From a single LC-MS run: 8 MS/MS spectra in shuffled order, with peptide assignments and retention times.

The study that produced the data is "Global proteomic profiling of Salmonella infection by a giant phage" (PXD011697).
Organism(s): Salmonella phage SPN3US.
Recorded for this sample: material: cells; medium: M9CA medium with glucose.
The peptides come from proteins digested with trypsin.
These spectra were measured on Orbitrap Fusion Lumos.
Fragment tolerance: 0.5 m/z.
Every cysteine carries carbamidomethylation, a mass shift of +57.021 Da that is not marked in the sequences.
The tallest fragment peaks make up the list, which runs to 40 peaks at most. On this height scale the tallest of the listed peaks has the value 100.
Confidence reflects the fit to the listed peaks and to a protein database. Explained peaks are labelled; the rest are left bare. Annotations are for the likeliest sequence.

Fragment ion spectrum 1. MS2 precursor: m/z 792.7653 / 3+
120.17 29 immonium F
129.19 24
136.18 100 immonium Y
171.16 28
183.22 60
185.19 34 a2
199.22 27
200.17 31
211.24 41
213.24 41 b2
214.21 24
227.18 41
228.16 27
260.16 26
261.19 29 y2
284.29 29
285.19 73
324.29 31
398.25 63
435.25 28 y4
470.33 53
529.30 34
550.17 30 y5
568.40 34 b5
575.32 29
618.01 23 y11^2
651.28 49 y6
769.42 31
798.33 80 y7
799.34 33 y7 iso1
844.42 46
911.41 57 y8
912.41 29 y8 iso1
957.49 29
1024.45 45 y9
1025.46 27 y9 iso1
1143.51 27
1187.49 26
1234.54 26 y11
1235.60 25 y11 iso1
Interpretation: VLINQPISNYPILLFTDSSNK (confidence 0.99)
Elution time: 96.5 minutes

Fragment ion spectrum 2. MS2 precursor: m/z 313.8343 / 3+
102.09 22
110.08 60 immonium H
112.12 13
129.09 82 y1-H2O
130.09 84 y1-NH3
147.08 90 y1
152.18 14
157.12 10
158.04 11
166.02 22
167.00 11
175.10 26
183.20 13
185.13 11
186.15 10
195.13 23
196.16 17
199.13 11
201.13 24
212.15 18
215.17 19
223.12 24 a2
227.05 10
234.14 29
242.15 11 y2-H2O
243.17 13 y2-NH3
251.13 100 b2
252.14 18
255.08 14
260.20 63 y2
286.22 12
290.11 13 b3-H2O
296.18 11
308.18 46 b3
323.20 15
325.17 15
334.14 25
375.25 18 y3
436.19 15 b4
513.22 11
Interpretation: LHGQEDLK (confidence 0.99)
Elution time: 30.7 minutes

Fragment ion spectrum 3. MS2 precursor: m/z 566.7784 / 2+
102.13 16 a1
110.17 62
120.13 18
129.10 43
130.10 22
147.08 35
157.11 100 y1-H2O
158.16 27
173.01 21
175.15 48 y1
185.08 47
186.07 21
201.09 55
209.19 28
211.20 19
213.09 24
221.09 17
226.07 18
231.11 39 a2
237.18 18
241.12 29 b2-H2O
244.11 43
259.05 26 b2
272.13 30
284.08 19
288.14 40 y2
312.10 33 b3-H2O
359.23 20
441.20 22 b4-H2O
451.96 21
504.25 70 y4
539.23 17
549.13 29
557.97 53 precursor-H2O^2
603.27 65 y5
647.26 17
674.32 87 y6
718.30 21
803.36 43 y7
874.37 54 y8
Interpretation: EEAEAVSEIR (confidence 0.99)
Elution time: 36.6 minutes

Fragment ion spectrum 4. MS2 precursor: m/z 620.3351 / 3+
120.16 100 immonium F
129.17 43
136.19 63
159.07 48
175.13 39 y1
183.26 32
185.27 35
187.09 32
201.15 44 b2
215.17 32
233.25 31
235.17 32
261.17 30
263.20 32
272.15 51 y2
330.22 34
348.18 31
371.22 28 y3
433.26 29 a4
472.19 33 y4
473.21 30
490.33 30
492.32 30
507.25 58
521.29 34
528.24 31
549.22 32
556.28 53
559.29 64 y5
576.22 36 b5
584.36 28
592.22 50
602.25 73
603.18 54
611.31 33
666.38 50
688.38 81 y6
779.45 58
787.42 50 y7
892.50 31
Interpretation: LSLFDPLTGQVESTVPR (confidence 0.98)
Elution time: 88.9 minutes

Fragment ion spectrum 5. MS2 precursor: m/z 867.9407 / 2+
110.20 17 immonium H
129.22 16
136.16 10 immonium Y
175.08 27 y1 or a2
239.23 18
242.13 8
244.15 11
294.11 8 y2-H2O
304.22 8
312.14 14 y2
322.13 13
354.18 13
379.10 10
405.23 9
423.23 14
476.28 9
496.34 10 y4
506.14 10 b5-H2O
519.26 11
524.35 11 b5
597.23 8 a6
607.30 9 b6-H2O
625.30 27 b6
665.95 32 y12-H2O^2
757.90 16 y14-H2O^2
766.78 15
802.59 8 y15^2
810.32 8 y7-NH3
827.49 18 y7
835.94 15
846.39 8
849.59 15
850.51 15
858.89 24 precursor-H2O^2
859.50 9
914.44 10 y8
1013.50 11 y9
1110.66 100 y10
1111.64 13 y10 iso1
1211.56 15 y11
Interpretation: MAPSHTPVSPAYLAHR (confidence 0.99)
Elution time: 50.2 minutes

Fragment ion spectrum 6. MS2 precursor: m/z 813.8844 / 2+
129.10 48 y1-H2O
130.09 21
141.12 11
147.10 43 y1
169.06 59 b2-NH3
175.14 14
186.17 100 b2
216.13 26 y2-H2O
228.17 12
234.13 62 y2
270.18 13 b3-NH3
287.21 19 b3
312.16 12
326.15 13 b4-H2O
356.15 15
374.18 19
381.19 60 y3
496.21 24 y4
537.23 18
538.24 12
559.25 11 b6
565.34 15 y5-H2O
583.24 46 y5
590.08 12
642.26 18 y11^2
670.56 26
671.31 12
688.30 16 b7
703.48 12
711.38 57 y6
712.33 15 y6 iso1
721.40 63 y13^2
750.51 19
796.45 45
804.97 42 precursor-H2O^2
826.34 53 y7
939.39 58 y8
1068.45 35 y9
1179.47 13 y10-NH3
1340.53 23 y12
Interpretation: GQTGSQELDKSDFSK (confidence 0.99)
Elution time: 39.2 minutes

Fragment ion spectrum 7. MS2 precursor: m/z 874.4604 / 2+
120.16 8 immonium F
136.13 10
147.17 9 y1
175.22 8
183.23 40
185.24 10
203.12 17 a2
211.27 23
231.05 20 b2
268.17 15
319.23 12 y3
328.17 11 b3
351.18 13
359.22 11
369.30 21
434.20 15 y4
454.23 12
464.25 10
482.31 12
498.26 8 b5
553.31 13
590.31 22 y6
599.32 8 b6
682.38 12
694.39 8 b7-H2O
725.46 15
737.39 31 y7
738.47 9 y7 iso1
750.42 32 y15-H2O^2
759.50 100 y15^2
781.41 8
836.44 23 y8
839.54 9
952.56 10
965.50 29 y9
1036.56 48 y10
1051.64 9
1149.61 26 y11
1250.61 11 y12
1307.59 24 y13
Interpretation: TEPLGTLAEVFGVDTAK (confidence 0.99)
Elution time: 98.2 minutes

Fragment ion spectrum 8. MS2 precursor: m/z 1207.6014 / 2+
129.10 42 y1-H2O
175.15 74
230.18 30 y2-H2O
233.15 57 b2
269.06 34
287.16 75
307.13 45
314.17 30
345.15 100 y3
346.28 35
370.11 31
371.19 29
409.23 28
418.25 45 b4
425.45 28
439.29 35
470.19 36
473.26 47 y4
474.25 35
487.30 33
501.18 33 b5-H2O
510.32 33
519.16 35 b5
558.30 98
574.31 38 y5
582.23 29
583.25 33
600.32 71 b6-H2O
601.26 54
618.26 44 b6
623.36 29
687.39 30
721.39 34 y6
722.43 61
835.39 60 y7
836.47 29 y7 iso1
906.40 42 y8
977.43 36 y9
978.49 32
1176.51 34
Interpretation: MTGQTVLDIDAYEAANFTKPTK (confidence 0.99)
Elution time: 75.4 minutes